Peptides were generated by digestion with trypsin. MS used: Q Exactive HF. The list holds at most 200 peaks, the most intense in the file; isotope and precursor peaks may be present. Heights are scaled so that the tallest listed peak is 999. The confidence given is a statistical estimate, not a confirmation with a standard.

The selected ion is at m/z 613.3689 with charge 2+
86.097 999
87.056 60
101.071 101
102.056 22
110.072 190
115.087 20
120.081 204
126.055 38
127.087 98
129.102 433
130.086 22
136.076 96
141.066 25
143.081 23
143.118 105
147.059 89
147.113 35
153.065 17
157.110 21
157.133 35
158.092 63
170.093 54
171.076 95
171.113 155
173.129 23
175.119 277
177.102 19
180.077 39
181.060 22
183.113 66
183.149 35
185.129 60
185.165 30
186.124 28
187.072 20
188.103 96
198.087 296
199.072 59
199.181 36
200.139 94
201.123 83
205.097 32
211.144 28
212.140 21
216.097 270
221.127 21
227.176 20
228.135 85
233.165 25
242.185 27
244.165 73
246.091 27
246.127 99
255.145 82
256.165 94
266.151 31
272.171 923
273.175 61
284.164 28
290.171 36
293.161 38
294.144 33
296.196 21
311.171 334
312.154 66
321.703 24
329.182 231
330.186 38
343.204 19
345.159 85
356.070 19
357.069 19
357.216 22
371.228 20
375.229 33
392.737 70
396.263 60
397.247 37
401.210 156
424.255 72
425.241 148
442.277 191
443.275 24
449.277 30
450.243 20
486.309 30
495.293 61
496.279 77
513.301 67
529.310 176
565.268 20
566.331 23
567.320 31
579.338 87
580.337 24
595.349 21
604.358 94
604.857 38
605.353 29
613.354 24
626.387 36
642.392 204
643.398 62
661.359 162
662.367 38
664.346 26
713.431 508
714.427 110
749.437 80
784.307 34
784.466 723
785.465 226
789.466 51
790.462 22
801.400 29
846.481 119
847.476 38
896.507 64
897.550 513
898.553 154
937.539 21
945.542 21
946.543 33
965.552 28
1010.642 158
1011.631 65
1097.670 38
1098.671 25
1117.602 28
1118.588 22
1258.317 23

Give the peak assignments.
175.119 y1, 272.171 y2, 401.210 y3, 529.310 y4, 642.392 y5, 321.703 y5^2, 713.431 y6, 357.216 y6^2, 784.466 y7, 392.737 y7^2, 897.550 y8, 449.277 y8^2, 1010.642 y9, 1097.670 y10, 216.097 b2, 329.182 b3, 513.301 b5, 157.110 y1-18, 158.092 y1-17, 255.145 y2-17, 198.087 b2-18, 199.072 b2-17, 311.171 b3-18, 312.154 b3-17, 424.255 b4-18, 425.241 b4-17, 495.293 b5-18, 496.279 b5-17, 566.331 b6-18, 567.320 b6-17, 937.539 b9-17, 101.071 a1, 188.103 a2, 604.358 p-18^2, 115.087 int. AA-28, 143.081 int. AA, 157.133 int. LA-28, 173.129 int. SI-28, 183.113 int. SI-18, 185.129 int. LA, 199.181 int. IL-28, 201.123 int. SI, 227.176 int. IL, 242.185 int. LK, 256.165 int. LAA, 371.228 int. LKE, 86.097 imm L/I, 102.056 imm E, 273.175 y2 iso1, 330.186 b3 iso1, 604.857 p-18^2 iso1, 605.353 p-18^2 iso2, 643.398 y5 iso1, 785.465 y7 iso1, 898.553 y8 iso1, 1098.671 y10 iso1

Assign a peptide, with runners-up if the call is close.
QSILAALKEPR, 99%

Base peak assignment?
m/z 86.097 is imm L/I: the immonium ion of leucine or isoleucine.